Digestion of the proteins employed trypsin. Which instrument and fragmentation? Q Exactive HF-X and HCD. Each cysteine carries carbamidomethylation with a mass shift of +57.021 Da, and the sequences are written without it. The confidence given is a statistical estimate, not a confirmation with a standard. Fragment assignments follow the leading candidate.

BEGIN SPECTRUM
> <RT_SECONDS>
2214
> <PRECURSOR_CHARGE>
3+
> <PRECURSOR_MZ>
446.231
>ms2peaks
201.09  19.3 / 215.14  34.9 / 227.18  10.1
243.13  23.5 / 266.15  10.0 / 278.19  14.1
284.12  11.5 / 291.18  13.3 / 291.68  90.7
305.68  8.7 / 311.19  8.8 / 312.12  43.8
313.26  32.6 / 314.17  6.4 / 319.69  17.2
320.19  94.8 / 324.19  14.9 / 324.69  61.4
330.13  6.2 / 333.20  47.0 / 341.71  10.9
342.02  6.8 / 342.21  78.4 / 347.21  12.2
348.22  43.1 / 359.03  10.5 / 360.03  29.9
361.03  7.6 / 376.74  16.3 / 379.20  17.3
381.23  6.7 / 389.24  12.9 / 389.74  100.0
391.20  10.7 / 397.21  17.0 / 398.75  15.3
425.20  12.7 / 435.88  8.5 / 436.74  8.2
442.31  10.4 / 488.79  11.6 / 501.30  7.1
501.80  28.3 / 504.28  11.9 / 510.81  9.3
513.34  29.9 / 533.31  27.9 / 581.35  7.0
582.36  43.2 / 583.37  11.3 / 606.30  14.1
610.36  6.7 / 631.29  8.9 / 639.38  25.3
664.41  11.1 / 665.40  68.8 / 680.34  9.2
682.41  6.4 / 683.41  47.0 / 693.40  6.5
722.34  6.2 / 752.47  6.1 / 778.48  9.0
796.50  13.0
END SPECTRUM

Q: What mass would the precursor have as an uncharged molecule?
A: (m/z − 1.00728) × 3 = 1335.671 Da.

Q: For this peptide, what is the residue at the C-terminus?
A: Arginine, written R.

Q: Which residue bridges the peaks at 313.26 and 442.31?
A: It works out to 129.05, which fits glutamate (E) (residue mass 129.04).

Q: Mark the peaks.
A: 201.09 (b2), 291.68 (y5-H3PO4²⁺), 312.12 (b3-H2O), 313.26 (y2), 314.17 (int(AEL)), 330.13 (b3), 342.21 (y6-H3PO4²⁺), 391.20 (y6²⁺), 398.75 (y7-H3PO4²⁺), 425.20 (b4-H2O), 442.31 (y3), 504.28 (y8²⁺), 513.34 (y4), 582.36 (y5-H3PO4), 680.34 (y5), 683.41 (y6-H3PO4), 796.50 (y7-H3PO4)

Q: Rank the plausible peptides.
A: EAELLTS[+79.9663]AEK[+4.0251]R[+6.0201]
Confidence in the match: 99%
Lower-ranked matches: none

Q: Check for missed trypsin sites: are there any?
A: It has none.

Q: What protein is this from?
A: Mitotic checkpoint serine/threonine-protein kinase BUB1 beta (BUB1B, O60566), residues 429 to 439.

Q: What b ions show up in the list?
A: b2 and b3.

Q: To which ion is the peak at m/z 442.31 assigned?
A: That's y3 at m/z 442.31, in other words the last 3 residues (EKR), charge 1+.